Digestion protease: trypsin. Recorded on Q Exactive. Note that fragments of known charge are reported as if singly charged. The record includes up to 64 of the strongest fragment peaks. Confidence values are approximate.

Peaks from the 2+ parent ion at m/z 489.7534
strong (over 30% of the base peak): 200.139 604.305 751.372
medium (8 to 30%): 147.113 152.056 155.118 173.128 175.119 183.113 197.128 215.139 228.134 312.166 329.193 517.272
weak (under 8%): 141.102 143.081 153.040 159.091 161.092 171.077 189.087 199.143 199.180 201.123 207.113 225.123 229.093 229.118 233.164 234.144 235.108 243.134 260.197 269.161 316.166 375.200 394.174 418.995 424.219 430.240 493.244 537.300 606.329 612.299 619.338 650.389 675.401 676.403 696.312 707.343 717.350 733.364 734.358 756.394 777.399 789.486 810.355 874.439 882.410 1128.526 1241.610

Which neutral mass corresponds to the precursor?
(m/z − 1.00728) × 2 = 977.492 Da.

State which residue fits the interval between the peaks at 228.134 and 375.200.
For a gap of 147.066, the match is phenylalanine (F), with residue mass 147.068.

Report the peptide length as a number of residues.
9 residues long.

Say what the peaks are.
751.372	y7
200.139	a2
604.305	y6
228.134	b2
517.272	y5
312.166	y3-NH3
329.193	y3
175.119	y1
161.092	int. ST-CO
189.087	int. ST
375.200	b3
430.240	y4
733.364	y7-H2O
424.219	y8-NH3^2
207.113	y4-NH3^2
171.077	int. ST-H2O
235.108	int. FS

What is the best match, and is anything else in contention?
NIFSSTPGR
Probability correct: 99%